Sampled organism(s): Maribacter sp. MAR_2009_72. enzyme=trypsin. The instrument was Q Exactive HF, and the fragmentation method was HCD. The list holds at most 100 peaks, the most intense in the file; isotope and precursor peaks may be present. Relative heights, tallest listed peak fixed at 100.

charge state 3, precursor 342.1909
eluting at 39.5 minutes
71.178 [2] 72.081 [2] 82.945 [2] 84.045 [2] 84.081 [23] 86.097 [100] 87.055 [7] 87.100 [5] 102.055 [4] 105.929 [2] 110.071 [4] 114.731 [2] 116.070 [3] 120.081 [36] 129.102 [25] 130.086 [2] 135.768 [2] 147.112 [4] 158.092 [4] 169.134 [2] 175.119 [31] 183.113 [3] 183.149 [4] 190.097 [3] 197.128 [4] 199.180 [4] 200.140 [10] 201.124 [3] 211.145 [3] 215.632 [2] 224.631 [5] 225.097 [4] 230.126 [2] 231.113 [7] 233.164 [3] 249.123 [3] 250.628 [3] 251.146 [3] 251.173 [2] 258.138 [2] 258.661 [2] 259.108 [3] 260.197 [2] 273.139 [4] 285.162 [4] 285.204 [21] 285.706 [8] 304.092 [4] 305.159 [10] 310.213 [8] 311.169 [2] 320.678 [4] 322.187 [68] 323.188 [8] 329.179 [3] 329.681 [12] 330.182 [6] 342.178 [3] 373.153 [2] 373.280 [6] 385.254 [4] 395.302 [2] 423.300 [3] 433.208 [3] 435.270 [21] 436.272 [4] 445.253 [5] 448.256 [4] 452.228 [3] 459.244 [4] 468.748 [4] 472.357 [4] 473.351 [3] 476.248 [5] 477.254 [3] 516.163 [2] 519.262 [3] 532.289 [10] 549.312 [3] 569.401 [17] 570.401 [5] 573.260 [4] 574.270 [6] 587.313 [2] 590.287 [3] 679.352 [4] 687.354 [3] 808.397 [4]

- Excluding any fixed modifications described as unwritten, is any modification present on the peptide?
  No, none to report.

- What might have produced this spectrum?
  AKEFNLFR [confident]

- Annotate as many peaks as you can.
  E-H2O immonium 84.045
K-NH3 immonium 84.081
L/I immonium 86.097
N immonium 87.055
L/I immonium isotope 87.100
E immonium 102.055
F immonium 120.081
y1-NH3 158.092
y1 175.119
b2-NH3 183.113
b2 200.140
y2-NH3 305.159
b3-H2O 311.169
y2 322.187
y2 isotope 323.188
b3 329.179
y3 435.270
y3 isotope 436.272
a4 448.256
y7-NH3++ 468.748
b4 476.248
y4-NH3 532.289
y4 549.312
b5-NH3 573.260
b5 590.287
y5-NH3 679.352
y6-NH3 808.397

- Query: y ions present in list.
  y1, y2, y3 and y4.

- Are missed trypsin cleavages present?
  The count is 1, after K2.